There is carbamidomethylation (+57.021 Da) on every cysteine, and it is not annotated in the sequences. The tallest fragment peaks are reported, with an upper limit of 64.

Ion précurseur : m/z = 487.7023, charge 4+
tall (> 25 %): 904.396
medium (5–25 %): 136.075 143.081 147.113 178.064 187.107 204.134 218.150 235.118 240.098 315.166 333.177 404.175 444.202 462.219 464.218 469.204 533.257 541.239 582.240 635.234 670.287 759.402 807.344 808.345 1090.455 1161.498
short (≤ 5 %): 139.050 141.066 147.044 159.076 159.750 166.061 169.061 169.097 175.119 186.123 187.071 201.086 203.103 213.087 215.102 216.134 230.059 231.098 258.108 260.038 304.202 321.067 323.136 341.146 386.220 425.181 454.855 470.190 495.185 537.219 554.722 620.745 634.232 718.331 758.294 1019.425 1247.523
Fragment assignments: 147.113 y1 +K; 204.134 y2 +G; 333.177 y3 +E; 462.219 y4 +E; 533.257 y5 +A; 321.067 b2 +CC; 554.722 b9^2+; 186.123 y2-H2O; 187.107 y2-NH3; 315.166 y3-H2O
Assignment: CCKADDKETCFAEEGK (99%)
PTMs: only the fixed ones; Elemental formula: C77H122N22O31S3; Monoisotopic mass: 1946.7808 Da; Precursor mass error: -0.4 ppm; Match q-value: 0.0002; Protein's organism: Homo sapiens; Order not shown by the fragments: K3-T9, C10-F11

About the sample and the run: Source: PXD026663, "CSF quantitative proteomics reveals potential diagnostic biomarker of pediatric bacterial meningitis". The sample material stems from Homo sapiens. The sample: material: cerebrospinal fluid. The digestion used trypsin. MS instrument: Q Exactive. Processing: isotope clusters collapsed and converted to charge 1; other peaks left as measured.